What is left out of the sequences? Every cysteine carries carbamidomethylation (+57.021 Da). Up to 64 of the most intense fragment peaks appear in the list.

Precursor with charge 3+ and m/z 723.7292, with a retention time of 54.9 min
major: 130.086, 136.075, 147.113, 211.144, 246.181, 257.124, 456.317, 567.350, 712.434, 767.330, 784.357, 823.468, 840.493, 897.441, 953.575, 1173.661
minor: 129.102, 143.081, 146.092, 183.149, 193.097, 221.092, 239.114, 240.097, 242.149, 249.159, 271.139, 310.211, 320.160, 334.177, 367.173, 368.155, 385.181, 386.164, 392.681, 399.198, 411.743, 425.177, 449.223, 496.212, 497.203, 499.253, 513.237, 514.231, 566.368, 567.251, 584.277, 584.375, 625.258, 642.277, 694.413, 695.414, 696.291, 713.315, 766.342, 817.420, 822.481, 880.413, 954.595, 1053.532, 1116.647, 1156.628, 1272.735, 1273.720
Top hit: AAQQNAEAIVGYLQQQPLVK
Conf.: 0.99
PTMs: none
Monoisotopic mass: 2168.1590 Da
Mass error: +3.1 ppm
Explained intensity: 83%
Bonds covered: 17 of 19
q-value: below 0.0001
Order not shown by the fragments: P17-L18
Annotation: y1 at 147.113; y2 at 246.181; y4 at 456.317; y5 at 584.375; y6 at 712.434; y7 at 840.493; y8 at 953.575; y9 at 1116.647; y10 at 1173.661; y11 at 1272.735; b2 at 143.081; b3 at 271.139; b4 at 399.198; b5 at 513.237; b6 at 584.277; b7 at 713.315; b8 at 784.357; b9 at 897.441; b11 at 1053.532; y1-H2O at 129.102; y1-NH3 at 130.086; y5-NH3 at 567.350; y6-NH3 at 695.414; y7-NH3 at 823.468; y10-NH3 at 1156.628; b5-NH3 at 496.212; b6-NH3 at 567.251; b7-NH3 at 696.291; b8-H2O at 766.342; b8-NH3 at 767.330; b9-NH3 at 880.413; internal PL-CO at 183.149; internal GY-CO at 193.097; internal PL at 211.144; internal GY at 221.092; internal LQ at 242.149; internal QQ at 257.124; internal PLV at 310.211; internal VGY at 320.160; internal GYL at 334.177; internal QQQ at 385.181; internal NAEA at 386.164; imm. Y at 136.075

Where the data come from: Enzyme: trypsin. Instrument: Q Exactive; fragmentation: HCD.